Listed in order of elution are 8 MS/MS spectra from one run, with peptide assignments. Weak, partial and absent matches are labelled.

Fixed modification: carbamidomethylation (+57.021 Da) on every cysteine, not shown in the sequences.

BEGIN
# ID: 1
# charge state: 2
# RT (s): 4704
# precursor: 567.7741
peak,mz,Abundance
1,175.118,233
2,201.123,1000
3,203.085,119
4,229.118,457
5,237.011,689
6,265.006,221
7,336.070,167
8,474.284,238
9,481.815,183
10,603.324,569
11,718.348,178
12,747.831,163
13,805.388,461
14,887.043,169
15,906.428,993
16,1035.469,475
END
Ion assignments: none
Putative peptide: unassigned
Observed mass: 1133.534 Da

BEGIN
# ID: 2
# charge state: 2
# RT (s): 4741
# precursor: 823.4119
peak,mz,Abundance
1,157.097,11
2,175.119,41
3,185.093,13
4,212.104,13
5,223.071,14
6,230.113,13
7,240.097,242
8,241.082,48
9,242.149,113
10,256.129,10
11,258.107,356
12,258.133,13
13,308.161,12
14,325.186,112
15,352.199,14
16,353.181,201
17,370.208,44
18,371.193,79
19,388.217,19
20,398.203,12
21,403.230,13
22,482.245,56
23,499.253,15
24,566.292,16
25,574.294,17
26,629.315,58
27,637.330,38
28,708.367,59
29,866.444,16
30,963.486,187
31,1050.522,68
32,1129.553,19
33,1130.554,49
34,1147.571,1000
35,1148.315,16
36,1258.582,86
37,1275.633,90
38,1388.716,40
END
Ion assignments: none
Putative peptide: not identified
Observed mass: 1644.809 Da

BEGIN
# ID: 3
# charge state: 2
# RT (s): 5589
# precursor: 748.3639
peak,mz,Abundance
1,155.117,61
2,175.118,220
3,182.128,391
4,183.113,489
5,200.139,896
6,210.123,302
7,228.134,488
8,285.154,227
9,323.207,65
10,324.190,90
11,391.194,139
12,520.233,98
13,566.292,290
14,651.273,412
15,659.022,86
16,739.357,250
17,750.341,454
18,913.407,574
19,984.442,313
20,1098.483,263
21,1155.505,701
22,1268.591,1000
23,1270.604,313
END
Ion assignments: none
Putative peptide: unknown
Observed mass: 1494.713 Da

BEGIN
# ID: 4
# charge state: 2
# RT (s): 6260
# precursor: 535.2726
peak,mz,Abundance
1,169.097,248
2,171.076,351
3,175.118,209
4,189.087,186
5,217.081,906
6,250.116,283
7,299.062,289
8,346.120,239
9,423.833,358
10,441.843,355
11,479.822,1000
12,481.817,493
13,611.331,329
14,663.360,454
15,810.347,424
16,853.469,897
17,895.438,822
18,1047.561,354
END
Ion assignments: y5 (611.331) | y7 (853.469) | b2 (217.081) | b3 (346.120) | b7 (810.347) | a2 (189.087)
Putative peptide: TDEILESLK and a sodium ion in place of a proton (+21.982 Da), position not fixed by the fragments [0.90]
Observed mass: 1068.531 Da

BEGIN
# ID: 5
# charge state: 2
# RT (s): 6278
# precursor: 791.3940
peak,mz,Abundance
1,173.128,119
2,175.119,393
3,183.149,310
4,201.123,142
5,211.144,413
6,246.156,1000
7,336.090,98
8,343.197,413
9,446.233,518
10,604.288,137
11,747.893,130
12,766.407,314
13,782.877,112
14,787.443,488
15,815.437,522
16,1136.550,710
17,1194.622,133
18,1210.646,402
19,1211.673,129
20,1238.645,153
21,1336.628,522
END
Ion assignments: none
Putative peptide: unknown
Observed mass: 1580.773 Da

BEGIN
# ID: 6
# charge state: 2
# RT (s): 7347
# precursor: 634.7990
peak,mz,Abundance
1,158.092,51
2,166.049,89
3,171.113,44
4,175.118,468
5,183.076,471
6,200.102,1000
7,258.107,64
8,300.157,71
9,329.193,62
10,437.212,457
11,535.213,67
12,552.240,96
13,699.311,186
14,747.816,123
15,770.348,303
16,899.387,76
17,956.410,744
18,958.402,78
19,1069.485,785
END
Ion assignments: y1 (175.118) | y3 (437.212) | y4 (552.240) | y5 (699.311) | y7 (899.387) | y8 (956.410) | y9 (1069.485) | b2 (200.102) | y1-NH3 (158.092) | y4-NH3 (535.213) | b2-NH3 (183.076) | int LG (171.113) | int GE(me)G (258.107)
Putative peptide: AQLGE(me)GFDFDR [0.20]; alternatively AQLGEGFD(me)FDR [0.10]
Observed mass: 1267.583 Da

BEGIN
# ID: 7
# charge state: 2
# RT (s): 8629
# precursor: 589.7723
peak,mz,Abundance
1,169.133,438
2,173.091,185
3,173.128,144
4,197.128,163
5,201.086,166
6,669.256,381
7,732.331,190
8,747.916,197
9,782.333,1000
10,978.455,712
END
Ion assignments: y6 (669.256) | y7 (782.333) | y9 (978.455) | b2 (201.086) | a2 (173.091) | int PV-CO (169.133) | int PV (197.128)
Putative peptide: AEPVLGMPDLD with a sodium ion in place of a proton (+21.982 Da) (unlocalised) [0.40]
Observed mass: 1177.530 Da

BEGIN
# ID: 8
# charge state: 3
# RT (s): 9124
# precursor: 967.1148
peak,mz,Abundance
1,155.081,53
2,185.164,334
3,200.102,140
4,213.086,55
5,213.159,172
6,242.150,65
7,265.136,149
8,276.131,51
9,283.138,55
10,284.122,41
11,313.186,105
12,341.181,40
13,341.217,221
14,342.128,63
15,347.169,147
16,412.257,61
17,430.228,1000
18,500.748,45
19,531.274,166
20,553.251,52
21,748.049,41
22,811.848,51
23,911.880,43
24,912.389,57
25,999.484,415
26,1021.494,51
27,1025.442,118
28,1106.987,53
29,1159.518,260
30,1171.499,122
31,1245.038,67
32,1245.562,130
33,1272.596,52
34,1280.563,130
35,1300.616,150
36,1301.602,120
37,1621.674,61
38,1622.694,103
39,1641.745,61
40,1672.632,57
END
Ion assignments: y4 (430.228) | y5 (531.274) | y9 (999.484) | y10 (1159.518) | y14 (1621.674) | y16²⁺ (911.880) | y18²⁺ (1025.442) | y19²⁺ (1106.987) | b2 (213.159) | b3 (341.217) | b4 (412.257) | b14 (1641.745) | a2 (185.164) | int PG (155.081) | int QA (200.102) | int LQ (242.150) | int FQ (276.131) | int PAN (283.138) | int PGE (284.122) | int LQA (313.186) | int QAF (347.169) | y16²⁺ M+1 (912.389)
Putative peptide: VLQAFQYVQSNPDEVCPANWTPGEK with a sodium ion in place of a proton (+21.982 Da); the site is not settled [0.90]
Observed mass: 2898.323 Da

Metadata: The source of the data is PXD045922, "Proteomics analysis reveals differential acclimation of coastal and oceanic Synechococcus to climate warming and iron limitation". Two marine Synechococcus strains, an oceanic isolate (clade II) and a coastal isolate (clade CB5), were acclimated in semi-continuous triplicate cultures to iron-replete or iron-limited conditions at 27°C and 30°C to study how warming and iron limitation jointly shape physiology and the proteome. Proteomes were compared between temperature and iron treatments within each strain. Digested with trypsin. Run on Q Exactive.